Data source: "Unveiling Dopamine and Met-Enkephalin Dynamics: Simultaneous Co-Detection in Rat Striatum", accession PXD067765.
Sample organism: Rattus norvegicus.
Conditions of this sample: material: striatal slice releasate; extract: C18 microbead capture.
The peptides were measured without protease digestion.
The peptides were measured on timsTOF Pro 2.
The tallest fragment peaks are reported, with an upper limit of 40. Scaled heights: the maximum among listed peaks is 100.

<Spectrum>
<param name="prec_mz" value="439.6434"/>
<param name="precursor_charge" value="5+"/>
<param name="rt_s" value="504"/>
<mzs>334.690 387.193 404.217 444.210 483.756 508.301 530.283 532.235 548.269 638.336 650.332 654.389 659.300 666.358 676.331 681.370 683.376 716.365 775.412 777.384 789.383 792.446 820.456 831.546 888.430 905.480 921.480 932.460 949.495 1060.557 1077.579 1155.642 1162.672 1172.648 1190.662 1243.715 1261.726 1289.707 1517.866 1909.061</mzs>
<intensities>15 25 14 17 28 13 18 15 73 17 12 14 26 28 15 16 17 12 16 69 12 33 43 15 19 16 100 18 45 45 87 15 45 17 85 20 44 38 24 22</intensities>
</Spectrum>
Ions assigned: y3-NH3 (387.19), y3 (404.22), y4-NH3 (444.21), y5-H2O (530.28), y5 (548.27), y6-NH3 (659.30), b5-NH3 (666.36), y6 (676.33), b5 (683.38), y7 (777.38), a6 (792.45), b6 (820.46), y8-NH3 (888.43), y8 (905.48), a7 (921.48), b7-NH3 (932.46), b7 (949.50), b8-NH3 (1060.56), b8 (1077.58), a9 (1162.67), b9-H2O (1172.65), b9 (1190.66), a10 (1261.73), b10 (1289.71)
Top hit: RQIREHEKLVKTQSGQTR, probability 99%
Molecular formula: C91H160N34O29 | Theoretical neutral mass: 2193.2090 Da | Explained intensity: 78% | Bonds covered: 10 of 17 | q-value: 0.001 | Taxon: Rattus norvegicus